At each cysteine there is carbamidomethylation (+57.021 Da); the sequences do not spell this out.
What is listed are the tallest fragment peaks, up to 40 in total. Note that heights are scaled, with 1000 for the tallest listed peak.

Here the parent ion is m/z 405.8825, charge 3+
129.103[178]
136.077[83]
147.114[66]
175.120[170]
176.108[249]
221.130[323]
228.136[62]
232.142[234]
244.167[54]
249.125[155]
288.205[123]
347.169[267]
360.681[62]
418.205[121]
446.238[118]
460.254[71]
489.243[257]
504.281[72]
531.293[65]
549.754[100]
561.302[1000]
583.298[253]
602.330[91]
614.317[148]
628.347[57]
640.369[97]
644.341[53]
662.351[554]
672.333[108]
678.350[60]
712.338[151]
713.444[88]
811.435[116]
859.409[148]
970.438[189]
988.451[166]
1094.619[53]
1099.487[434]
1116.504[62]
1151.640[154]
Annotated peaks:
mz,ion
175.120,y(1)+
418.205,y(3)+
489.243,y(4)+
602.330,y(5)+
614.317,b(5)+
Sequences that fit:
- NKELEIAQDR	fairly confident
Mods: none | Elemental formula: C50H86N16O19 | Calculated mass: 1214.6255 Da | Error: +0.1 ppm | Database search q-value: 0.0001 | From protein: Nucleoprotein TPR (TPR, P12270) | Protein positions: 96-105

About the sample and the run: The sample was prepared from Homo sapiens. Peptides were produced with trypsin as the protease. Run on Orbitrap Exploris 480. Fragment m/z values are singly charged equivalents where a charge could be assigned, and as recorded otherwise.